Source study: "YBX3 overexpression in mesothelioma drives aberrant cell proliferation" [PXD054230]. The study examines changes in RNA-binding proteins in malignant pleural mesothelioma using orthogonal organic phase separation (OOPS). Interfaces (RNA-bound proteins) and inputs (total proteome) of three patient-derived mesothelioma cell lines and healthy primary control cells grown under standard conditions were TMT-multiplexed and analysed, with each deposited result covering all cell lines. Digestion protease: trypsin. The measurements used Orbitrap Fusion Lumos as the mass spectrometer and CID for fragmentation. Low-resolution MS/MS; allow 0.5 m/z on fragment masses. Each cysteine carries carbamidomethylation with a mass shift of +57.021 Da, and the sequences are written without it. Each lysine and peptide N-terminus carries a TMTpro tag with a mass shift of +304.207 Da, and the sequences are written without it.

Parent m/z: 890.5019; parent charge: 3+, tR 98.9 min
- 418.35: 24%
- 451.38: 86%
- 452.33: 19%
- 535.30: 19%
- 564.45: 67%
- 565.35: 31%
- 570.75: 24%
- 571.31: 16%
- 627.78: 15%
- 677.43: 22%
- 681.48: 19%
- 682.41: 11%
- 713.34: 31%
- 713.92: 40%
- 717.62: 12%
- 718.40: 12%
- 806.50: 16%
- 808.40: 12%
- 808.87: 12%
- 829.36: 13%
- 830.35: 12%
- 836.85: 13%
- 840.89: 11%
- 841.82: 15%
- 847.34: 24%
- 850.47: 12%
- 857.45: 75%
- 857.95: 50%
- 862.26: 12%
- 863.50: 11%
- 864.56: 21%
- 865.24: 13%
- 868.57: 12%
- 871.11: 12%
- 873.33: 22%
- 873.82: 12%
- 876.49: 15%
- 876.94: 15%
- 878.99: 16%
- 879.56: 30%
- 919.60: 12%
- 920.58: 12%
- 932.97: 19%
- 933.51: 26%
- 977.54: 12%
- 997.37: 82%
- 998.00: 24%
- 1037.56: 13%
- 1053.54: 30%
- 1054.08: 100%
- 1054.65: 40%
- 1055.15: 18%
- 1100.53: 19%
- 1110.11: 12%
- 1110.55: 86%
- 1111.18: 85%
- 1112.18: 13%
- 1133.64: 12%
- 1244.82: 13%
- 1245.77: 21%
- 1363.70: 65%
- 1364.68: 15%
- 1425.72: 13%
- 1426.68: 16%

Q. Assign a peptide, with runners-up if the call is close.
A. HEAGEALGAIGDPEVLEILK (99%)

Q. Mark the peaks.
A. [(451.38, "y1"), (564.45, "y2"), (677.43, "y3"), (806.50, "y4"), (919.60, "y5"), (1244.82, "y8"), (571.31, "b2"), (535.30, "b8^2"), (570.75, "b9^2"), (627.78, "b10^2"), (1425.72, "b12"), (713.34, "b12^2"), (932.97, "b16^2"), (997.37, "b17^2"), (1053.54, "b18^2"), (1110.55, "b19^2"), (681.48, "b4-18"), (452.33, "y1 iso1"), (565.35, "y2 iso1")]

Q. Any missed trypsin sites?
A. Zero missed sites.

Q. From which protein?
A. Deoxyhypusine hydroxylase (DOHH, Q9BU89), residues 89 to 108.